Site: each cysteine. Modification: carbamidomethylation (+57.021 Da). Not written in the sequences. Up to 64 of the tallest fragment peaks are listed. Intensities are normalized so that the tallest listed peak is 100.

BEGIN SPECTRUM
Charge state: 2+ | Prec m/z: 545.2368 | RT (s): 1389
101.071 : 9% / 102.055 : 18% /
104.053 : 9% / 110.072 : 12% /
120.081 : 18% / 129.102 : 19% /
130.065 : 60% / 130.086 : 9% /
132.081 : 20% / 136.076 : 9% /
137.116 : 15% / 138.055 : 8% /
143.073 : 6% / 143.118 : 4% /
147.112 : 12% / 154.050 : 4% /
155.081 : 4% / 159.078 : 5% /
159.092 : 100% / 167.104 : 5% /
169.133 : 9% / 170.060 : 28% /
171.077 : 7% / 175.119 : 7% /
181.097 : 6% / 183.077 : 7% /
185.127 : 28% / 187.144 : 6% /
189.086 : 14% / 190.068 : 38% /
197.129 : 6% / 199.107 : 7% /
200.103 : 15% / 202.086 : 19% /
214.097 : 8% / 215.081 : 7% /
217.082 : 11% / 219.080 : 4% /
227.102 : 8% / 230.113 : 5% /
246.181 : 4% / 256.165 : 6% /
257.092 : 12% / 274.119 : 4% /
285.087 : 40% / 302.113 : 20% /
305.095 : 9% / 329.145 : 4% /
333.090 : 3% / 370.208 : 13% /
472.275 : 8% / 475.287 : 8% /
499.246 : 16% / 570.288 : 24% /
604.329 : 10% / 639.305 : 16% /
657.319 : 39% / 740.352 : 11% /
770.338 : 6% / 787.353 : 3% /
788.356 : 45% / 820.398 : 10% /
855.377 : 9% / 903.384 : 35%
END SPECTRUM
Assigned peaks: 185.127 [y1]; 256.165 [y2]; 370.208 [y3]; 499.246 [y4]; 570.288 [y5]; 657.319 [y6]; 788.356 [y7]; 903.384 [y8]; 302.113 [b2]; 639.305 [y6-H2O]; 274.119 [a2]; 102.055 [immonium E]; 104.053 [immonium M]; 159.092 [immonium W]
Candidate sequences:
1. WDMSAENAR(+10.01) (prob. 99%)
Chemical formula: C38[13C]6H66N10[15N]4O16S
Calculated monoisotopic mass: 1088.4585 Da
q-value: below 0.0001
Organism: Homo sapiens
Observed mass: 1088.459 Da

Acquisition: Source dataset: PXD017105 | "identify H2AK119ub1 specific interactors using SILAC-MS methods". Taxonomy: Homo sapiens. Sample details: strain: HEK293T; material: nuclear extract pull-down; extract: mononucleosome pull-down, in-gel digest; bait: H2AK119ub1 mononucleosome and unmodified H2A mononucleosome mixed. Protease: trypsin. Spectra were recorded on Q Exactive using HCD fragmentation.